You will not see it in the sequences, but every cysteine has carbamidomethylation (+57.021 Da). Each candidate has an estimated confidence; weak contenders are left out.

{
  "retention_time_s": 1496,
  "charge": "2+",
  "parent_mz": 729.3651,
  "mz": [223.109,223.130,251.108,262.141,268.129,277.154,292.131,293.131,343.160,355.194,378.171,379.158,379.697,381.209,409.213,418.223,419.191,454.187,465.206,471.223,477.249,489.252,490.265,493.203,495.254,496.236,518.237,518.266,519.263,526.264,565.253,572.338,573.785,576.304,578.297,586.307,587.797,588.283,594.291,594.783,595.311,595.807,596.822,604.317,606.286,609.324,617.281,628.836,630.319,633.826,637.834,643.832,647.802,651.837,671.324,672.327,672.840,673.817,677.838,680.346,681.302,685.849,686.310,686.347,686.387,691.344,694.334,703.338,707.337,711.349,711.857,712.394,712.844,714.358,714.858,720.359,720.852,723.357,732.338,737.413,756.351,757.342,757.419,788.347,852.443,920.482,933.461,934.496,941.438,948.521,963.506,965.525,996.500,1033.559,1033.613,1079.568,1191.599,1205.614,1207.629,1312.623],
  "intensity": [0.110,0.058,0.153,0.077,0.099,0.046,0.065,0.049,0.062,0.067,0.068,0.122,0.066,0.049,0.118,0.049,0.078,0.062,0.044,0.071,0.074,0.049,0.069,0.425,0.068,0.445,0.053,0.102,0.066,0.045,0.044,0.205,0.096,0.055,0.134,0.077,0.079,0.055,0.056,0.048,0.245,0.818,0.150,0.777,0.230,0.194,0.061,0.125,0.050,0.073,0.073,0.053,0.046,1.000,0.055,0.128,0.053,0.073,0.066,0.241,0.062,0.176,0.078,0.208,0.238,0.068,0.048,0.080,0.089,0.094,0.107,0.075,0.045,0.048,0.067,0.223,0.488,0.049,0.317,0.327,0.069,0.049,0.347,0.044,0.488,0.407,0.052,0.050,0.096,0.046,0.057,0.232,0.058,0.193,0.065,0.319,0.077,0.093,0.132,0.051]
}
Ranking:
1) SYQNIDKLSFDK, 99%
Mods: none; Calculated monoisotopic mass: 1456.7198 Da; Error: -2.9 ppm; Explained intensity: 44%; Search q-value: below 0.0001; From protein: Phosphoribosylamine--glycine ligase (purD, A0A444W1U9); Observed mass: 1456.716 Da; Residues whose order the peaks leave open: S9-F10, D11-K12
Ions assigned: 223.11 (a2) | 262.14 (y2) | 343.16 (internal NID) | 379.16 (b3) | 465.21 (a4) | 493.20 (b4) | 496.24 (y4) | 595.31 (y10-H2O++) | 595.81 (y10-NH3++) | 604.32 (y10++) | 606.29 (b5) | 609.32 (y5) | 647.80 (b11-NH3++) | 685.85 (y11++) | 686.35 (y11++ isotope) | 720.36 (p-H2O++) | 720.85 (p-NH3++) | 737.41 (y6) | 852.44 (y7) | 965.53 (y8) | 1079.57 (y9) | 1207.63 (y10)

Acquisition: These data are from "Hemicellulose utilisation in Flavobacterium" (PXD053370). The sample was taken from Flavobacterium sp. F52. Experimental condition: strain: DSM2064 (UW101); material: whole cells; medium: minimal A medium with xyloglucan. Proteins were subjected to digestion with trypsin. MS instrument: Orbitrap Fusion.